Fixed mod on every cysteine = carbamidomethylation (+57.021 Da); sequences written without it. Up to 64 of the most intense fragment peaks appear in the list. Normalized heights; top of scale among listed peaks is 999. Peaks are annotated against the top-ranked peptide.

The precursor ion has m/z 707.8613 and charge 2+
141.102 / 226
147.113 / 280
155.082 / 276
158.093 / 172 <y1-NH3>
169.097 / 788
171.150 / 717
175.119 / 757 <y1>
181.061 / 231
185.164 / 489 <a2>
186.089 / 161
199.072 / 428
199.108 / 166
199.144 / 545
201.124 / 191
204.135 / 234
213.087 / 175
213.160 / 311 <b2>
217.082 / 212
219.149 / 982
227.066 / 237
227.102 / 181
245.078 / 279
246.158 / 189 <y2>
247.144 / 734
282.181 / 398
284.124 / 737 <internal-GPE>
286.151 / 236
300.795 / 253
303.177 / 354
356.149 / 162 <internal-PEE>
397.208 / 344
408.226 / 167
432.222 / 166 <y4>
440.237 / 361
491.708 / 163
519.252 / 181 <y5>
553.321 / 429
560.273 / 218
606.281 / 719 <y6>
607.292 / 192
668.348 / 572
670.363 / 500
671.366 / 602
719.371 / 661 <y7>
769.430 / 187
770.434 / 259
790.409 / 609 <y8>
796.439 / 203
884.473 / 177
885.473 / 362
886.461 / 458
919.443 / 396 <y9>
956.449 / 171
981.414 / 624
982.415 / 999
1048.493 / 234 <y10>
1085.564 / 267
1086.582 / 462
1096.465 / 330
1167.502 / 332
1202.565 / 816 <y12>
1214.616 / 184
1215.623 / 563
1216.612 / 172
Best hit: LVGPEEALSSGEAR
Posterior probability: 0.99
Other possibilities: none found
Intensity explained: 27%; Bonds covered: 10 of 13; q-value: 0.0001; Precursor neutral mass: 1413.708 Da; Order not shown by the fragments: L1-V2, G3-P4, G11-E12

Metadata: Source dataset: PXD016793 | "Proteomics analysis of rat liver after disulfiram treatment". Sample organism: Rattus norvegicus. Recorded for this sample: strain: Sprague-Dawley; material: liver; treatment: disulfiram; dose: 100 mg/kg body weight; medium: standard diet; time: 12 weeks. Digestion enzyme: trypsin. Measured on Q Exactive (HCD).